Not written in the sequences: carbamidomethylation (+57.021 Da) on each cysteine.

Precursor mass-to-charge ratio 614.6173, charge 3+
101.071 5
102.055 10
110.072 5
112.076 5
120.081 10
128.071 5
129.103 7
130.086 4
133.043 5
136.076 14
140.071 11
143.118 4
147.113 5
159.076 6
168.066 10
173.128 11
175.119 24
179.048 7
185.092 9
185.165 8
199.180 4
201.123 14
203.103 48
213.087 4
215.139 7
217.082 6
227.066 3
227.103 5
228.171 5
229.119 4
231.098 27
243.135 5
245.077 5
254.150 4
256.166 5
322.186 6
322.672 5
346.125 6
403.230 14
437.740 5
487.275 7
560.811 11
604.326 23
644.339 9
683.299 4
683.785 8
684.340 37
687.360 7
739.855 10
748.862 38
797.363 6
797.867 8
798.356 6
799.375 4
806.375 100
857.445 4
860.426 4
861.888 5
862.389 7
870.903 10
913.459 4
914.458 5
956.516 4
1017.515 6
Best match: TEDECSFVSLRDVER (prob. 99%)
Mods: only the fixed ones
Theoretical neutral mass: 1840.8261 Da
From protein: E3 ubiquitin-protein ligase RNF213 (RNF213, Q63HN8)
Species: Homo sapiens
Observed mass: 1840.830 Da
Order not shown by the fragments: S9-D12, V13-E14
Peak assignments: y1 +R at 175.119, y3 +VE at 403.230, y7++ at 437.740, y8++ +V at 487.275, y9++ +F at 560.811, y10++ +S at 604.326, y11++ +C at 684.340, y12++ +E at 748.862, y13++ +D at 806.375, y14++ +E at 870.903, b2 +TE at 231.098, b3 +D at 346.125, y7-NH3 at 857.445, y8-NH3 at 956.516, y12-H2O++ at 739.855, y13-H2O++ at 797.363, y13-NH3++ at 797.867, y14-H2O++ at 861.888, y14-NH3++ at 862.389, b2-H2O at 213.087, a2 at 203.103, internal SL-CO at 173.128, internal SL at 201.123, internal ED-CO at 217.082, internal ED-H2O at 227.066, internal VE at 229.119, internal ED at 245.077, immonium E at 102.055, immonium F at 120.081, immonium C(cam) at 133.043

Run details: Sampled organism(s): Homo sapiens. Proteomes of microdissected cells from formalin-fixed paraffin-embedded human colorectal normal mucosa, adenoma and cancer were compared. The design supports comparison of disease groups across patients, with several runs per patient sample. Conditions of this sample: material: colorectal tissue, microdissected cells (FFPE); clinical group: cancer. Protein cleavage by trypsin. Peptide fragmentation: HCD.